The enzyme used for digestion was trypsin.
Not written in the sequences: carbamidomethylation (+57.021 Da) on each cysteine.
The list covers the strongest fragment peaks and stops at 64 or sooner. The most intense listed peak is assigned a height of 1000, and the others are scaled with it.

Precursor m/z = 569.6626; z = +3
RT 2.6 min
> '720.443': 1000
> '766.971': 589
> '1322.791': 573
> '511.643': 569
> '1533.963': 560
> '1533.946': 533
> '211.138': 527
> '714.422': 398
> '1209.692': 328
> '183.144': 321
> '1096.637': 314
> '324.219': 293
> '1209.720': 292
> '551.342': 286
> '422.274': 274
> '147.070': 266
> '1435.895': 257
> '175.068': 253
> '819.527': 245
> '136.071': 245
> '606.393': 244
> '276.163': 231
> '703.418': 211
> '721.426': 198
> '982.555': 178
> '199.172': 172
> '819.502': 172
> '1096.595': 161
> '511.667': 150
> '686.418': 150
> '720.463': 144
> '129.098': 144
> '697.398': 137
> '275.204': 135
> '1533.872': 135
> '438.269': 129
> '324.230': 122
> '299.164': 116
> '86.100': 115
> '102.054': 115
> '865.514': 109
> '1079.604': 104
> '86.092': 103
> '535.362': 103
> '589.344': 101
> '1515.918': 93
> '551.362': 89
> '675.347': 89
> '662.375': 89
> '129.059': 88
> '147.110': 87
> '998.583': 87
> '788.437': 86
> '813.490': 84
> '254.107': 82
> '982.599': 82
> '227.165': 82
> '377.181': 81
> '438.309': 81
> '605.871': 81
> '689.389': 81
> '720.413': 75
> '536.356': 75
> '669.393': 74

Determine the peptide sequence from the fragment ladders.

A precursor at m/z 569.6626 with charge 3+ means a neutral mass of 1705.966 Da.

y series (read from the C-terminus; start 19.018, water plus a proton):
y1 147.110: +128.092 = K
y2 275.204: +128.094 = K
y3 422.274: +147.070 = F
y4 535.362: +113.088 = L/I
y5 606.393: +71.031 = A
y6 720.443: +114.050 = N
y7 819.502: +99.059 = V
y8 982.555: +163.053 = Y
y9 1096.595: +114.040 = N
y10 1209.692: +113.097 = L/I
y11 1322.791: +113.099 = L/I
y12 1435.895: +113.104 = L/I
Beyond the last y ion, up to the whole peptide (MH+): 271.08 = residues left unassigned

That gives <271.08>LLLNYVNALFKK; these steps do not settle the rest. Each L may be isoleucine.

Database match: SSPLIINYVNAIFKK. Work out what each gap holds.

- SSP: calculated 271.117, observed 271.08
The whole peptide comes to 1705.977 Da, against 1705.966 measured.

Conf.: very strong, 99%
Peak assignments: y6 (720.443); y13^2 (766.971); y11 (1322.791); y13^3 (511.643); y10 (1209.692); y3 (422.274); y12 (1435.895); b2 (175.068); y5 (606.393); y6-NH3 (703.418); y8 (982.555); y7 (819.502); y9 (1096.595); y2 (275.204); y9-NH3 (1079.604); y4 (535.362); y13-NH3 (1515.918); y1 (147.110); b3-H2O (254.107); internal NYV (377.181)